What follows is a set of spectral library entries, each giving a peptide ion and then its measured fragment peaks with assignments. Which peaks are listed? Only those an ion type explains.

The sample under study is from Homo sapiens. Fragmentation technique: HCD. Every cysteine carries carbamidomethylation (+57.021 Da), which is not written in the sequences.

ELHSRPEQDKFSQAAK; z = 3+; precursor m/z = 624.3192
129.103 58 (y1-H2O) | 130.086 18 (y1-NH3) | 147.113 22 (y1) | 215.139 29 (a2) | 218.150 13 (y2) |
362.182 11 (b3-H2O) | 380.194 12 (b3) | 504.278 9 (y5) | 537.753 7 (b9-H2O(2+)) | 543.610 60 (y14(3+)) |
581.304 14 (y15(3+)) | 618.316 100 (p-H2O(3+)) | 651.346 18 (y6) | 702.863 6 (y12(2+)) | 746.381 53 (y13(2+)) |
814.912 39 (y14(2+)) | 894.468 8 (y8) | 1074.502 7 (b9-H2O)
Est. probability: 99%

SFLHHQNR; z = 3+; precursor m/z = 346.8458
110.072 49 (Imm-H) | 112.087 4 (Imm-R-NH3) | 120.081 39 (Imm-F) | 175.119 16 (y1) | 207.113 100 (a2) |
223.155 10 (internal LH-CO) | 234.124 13 (b4-H2O(2+)) | 235.108 7 (b2) | 251.151 35 (internal LH) | 266.125 3 (internal HQ) |
275.125 5 (internal HH) | 277.644 21 (y4(2+)) | 289.162 5 (y2) | 337.660 4 (y5-NH3(2+)) | 388.209 3 (internal LHH) |
398.220 5 (internal FLH) | 400.194 3 (y3-NH3) | 402.715 18 (y6(2+)) | 417.221 25 (y3) | 476.250 7 (y7(2+)) |
537.254 5 (y4-NH3) | 554.281 84 (y4) | 691.340 8 (y5)
Est. probability: 99%

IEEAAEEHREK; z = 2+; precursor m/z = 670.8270
110.072 9 (Imm-H) | 129.103 8 (y1-H2O) | 215.141 50 (a2) | 243.135 93 (b2) | 372.179 22 (b3) |
432.256 27 (y3) | 485.240 20 (y8(2+)) | 540.758 17 (y9-H2O(2+)) | 549.764 100 (y9(2+)) | 569.315 47 (y4) |
597.771 22 (b10(2+)) | 605.278 17 (y10-H2O(2+)) | 614.288 66 (y10(2+)) | 661.825 81 (p-H2O(2+)) | 662.326 98 (p-H2O(2+) M+1) |
698.363 20 (y5) | 827.404 50 (y6) | 898.442 71 (y7) | 969.478 49 (y8) | 1098.522 57 (y9)
Est. probability: 99%